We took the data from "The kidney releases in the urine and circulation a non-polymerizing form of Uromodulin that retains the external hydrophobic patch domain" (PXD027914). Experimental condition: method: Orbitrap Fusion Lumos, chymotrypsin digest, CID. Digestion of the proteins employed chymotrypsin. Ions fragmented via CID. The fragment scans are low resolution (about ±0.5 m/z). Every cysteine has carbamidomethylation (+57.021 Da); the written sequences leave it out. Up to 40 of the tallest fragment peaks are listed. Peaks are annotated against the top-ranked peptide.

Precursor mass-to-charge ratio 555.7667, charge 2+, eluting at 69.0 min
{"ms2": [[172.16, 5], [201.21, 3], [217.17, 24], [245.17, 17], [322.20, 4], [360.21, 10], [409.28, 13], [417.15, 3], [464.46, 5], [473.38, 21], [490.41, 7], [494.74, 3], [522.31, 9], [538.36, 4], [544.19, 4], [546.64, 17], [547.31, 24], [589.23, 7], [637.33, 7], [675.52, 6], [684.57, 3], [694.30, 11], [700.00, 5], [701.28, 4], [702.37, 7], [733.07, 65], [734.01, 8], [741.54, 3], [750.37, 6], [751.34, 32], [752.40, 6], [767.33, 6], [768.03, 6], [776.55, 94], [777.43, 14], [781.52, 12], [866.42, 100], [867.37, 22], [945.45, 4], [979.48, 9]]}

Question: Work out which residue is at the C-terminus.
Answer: It is phenylalanine (F).

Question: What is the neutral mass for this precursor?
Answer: M = (m/z − 1.00728) × 2 = 1109.519 Da.

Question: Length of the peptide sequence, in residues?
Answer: The peptide is 10 residues long.

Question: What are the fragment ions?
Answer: y2 +RF at 322.20, y3 +S at 409.28, y4 +L at 522.31, y5 +D at 637.33, y6 +G at 694.30, y7 +G at 751.34, y8 +D at 866.42, y9 +L at 979.48, y9++ at 490.41, b2 +ML at 245.17, b3 +D at 360.21, b4 +G at 417.15, b6 +GD at 589.23, b7 +L at 702.37, b9 +SR at 945.45, b9++ at 473.38, a2 at 217.17, p-H2O++ at 546.64, y7 isotope at 752.40, y8 isotope at 867.37

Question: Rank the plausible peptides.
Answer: MLDGGDLSRF
Confidence: 99%

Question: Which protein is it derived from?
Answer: Uromodulin (UMOD, P07911), residues 490 to 499.

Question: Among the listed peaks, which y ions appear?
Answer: y2, y3, y4, y5, y6, y7, y8 and y9.

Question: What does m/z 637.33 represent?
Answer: Peak m/z 637.33 -> y5: the last 5 residues (DLSRF), charge 1+.